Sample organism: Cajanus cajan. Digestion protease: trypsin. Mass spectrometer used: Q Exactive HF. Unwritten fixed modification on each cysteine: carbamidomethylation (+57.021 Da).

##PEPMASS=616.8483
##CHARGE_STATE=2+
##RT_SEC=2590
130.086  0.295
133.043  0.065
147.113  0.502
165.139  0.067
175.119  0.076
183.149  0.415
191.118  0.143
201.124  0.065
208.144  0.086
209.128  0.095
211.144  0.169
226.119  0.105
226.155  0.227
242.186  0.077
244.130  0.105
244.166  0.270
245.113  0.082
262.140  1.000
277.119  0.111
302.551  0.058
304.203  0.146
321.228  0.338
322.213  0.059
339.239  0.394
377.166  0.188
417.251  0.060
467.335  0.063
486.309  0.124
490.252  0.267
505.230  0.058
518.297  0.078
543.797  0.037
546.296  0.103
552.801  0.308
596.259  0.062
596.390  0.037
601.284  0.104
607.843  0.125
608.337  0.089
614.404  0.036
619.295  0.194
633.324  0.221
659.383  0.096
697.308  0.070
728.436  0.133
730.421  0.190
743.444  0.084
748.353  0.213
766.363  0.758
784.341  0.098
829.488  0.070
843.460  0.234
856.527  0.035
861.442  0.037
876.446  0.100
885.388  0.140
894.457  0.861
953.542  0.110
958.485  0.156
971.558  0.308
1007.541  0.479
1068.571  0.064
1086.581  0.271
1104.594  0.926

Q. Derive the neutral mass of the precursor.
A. A neutral mass of 1231.682 Da follows from (m/z − 1.00728) × 2.

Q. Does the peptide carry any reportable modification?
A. Nope.

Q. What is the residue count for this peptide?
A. It contains 10 residues.

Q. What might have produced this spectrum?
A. KPIKFELDDK
Reliability: near certain

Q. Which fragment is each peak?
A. y2 (262.14), y9 (1104.59), y7 (894.46), y6 (766.36), y1 (147.11), y8 (1007.54), int. PI-28 (183.15), b3 (339.24), b3-18 (321.23), b8 (971.56), y9^2 (552.80), y1-17 (130.09), b9 (1086.58), y4 (490.25), b2 (226.16), y6-18 (748.35), y5 (619.30), y3 (377.17), int. PI (211.14), int. PIKFEL (728.44), parent-18^2 (607.84), int. PIKF (486.31), int. FE (277.12), b8-18 (953.54), y2-18 (244.13), y5-18 (601.28), y7-18 (876.45), b2-17 (209.13), parent-17^2 (608.34), b2-18 (208.14), b6 (743.44), y2-17 (245.11), int. IKFE (518.30), int. IK (242.19), b9-18 (1068.57), b4 (467.34), b3-17 (322.21), int. FELD (505.23), b9^2 (543.80), b5-18 (596.39), b5 (614.40), b7 (856.53)
Probably mixed in: SGEEVALVQSGR/2 at m/z 616.32, with y1 (175.12), y5 (546.30), y6 (659.38), y7 (730.42), y8 (829.49)